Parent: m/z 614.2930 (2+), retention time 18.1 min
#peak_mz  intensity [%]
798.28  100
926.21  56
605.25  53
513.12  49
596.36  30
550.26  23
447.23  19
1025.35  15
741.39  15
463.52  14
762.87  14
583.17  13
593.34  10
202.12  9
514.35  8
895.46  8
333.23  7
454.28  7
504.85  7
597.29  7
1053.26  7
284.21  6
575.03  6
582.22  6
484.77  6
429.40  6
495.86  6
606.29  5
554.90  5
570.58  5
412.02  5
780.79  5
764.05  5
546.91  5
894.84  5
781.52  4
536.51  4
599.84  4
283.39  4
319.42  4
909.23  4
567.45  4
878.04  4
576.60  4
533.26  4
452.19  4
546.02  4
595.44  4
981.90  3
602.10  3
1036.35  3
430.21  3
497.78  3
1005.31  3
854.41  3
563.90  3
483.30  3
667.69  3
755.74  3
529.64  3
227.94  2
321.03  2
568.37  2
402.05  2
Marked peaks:
b3-H2O 284.21
y3 333.23
y4 447.23
y8^2+ 463.52
y9^2+ 513.12
y5-NH3 593.34
prec-H2O^2+ 605.25
y6 741.39
y7 798.28
b8 895.46
y8 926.21
y9 1025.35
b10-NH3 1036.35
First choice: TTVQGMYNSAR
Est. probability: 0.99
Other possibilities: none
Mods: none
Theoretical neutral mass: 1226.5714 Da
Mass error: +0.1 ppm
Explained intensity: 55%
From protein: UPF0251 protein C8U37_10850 (C8U37_10850, A0A2T5IL03)
Observed mass: 1226.571 Da

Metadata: Species sampled: Trichococcus patagoniensis. Sample conditions: strain: DSM 18806T; material: cells; treatment: growth at 0 °C; extract: French press lysate, in-gel tryptic digest; fraction: gel slice d. Peptides were generated by digestion with trypsin. Instrument: LTQ Orbitrap (fragmentation by CID). Fragment m/z values are accurate only to about 0.5.